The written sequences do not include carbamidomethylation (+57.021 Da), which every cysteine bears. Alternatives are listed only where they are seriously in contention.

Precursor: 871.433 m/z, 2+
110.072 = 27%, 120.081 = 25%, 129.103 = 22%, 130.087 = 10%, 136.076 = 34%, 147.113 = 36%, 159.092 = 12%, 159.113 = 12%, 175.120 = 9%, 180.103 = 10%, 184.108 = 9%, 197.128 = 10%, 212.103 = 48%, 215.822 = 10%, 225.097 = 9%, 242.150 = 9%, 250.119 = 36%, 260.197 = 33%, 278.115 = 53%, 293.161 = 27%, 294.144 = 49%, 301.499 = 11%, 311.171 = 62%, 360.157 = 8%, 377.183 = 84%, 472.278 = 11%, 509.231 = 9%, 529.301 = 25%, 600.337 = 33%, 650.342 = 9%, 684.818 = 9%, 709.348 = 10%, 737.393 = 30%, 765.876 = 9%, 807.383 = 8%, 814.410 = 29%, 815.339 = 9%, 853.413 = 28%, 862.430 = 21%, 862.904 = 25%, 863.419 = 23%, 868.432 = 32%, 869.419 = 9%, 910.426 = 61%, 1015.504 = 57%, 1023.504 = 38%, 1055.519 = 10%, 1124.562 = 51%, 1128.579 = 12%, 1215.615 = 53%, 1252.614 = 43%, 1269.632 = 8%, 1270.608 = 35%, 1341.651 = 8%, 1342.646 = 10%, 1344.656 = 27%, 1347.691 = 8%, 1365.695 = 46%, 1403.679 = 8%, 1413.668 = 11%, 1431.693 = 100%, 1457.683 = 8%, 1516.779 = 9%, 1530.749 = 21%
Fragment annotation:
1431.693	y13
311.171	b3
1015.504	y9
1215.615	y11
294.144	b3-NH3
212.103	b2
147.113	y1
1270.608	b12
600.337	y6
260.197	y2
868.432	y8
737.393	y7
814.410	y15(2+)
1344.656	y12
110.072	Imm-H
293.161	b3-H2O
529.301	y5
120.081	Imm-F
129.103	y1-H2O
1530.749	y14
862.430	prec-H2O(2+)
1128.579	y10
1413.668	y13-H2O
472.278	y4
197.128	internal-PV
709.348	b7-H2O
130.087	y1-NH3
184.108	a2
765.876	y14(2+)
509.231	b5-H2O
Ranked matches:
1) NPVSESIFMHAGPDLK (0.99)
PTMs: none | Molecular formula: C77H120N20O24S | Calculated monoisotopic mass: 1740.8505 Da | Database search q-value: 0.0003 | Protein match: Ganglioside induced differentiation associated protein 2 (GDAP2, A0A8V0ZUK7) | Residues: 83-98 | Species: Gallus gallus | Order taken from the database: P13-D14

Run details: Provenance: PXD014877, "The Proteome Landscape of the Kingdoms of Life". The digestion used trypsin. Data were collected with HCD fragmentation on Q Exactive.